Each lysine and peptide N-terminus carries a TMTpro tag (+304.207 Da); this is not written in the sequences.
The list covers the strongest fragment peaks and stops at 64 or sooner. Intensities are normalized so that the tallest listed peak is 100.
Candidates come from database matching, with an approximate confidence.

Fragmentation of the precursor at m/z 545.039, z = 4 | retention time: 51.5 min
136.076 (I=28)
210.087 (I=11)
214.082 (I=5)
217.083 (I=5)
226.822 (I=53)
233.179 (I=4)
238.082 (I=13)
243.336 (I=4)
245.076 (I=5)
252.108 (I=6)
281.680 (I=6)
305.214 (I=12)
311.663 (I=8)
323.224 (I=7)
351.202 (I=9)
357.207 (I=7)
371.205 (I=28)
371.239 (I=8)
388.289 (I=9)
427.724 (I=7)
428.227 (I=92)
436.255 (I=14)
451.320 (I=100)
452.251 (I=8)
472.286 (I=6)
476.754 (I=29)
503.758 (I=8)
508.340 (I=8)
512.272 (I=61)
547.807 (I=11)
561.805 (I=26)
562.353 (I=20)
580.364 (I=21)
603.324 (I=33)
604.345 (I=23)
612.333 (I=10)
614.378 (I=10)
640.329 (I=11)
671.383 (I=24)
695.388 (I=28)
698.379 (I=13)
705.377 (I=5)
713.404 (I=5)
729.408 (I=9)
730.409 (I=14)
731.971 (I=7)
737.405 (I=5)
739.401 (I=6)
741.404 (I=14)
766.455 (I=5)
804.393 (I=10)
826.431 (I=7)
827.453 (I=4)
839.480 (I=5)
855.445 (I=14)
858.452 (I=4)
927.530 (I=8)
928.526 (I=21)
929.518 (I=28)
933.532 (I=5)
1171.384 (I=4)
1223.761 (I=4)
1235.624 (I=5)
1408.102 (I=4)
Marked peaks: internal DE-CO = 217.083; internal DE = 245.076; internal HN = 252.108; y2-H2O^2 = 281.680; whole tag = 305.214; b4^2 = 371.205; b5^2 = 428.227; b1 = 436.255; y1 = 451.320; b6^2 = 476.754; b7-NH3^2 = 503.758; b7^2 = 512.272; b8^2 = 561.805; y2-H2O = 562.353; y2 = 580.364; b9-H2O^2 = 603.324; b3 = 604.345; b9^2 = 612.333; y3 = 695.388; a4 = 713.404; b4 = 741.404; y4 = 826.431; a5 = 827.453; b5 = 855.445
Best match: MPAHNPAVTQMDEK
Posterior probability: 99%
Competing matches: none
Calculated mass: 2176.1266 Da; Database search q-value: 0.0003; Protein match: Putative nitrogen-fixing protein NifU (NifU, Q6MRA2); Order taken from the database: P2-A3

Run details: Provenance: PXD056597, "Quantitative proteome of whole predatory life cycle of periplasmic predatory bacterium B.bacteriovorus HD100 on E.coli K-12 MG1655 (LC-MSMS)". The sample was sourced from Bdellovibrio bacteriovorus HD100. Experimental condition: strain: HD100 and K-12 MG1655; material: cell pellet; genotype: wild type; medium: Ca/HEPES buffer. The proteins underwent trypsin digestion. The data come from Orbitrap Fusion Lumos.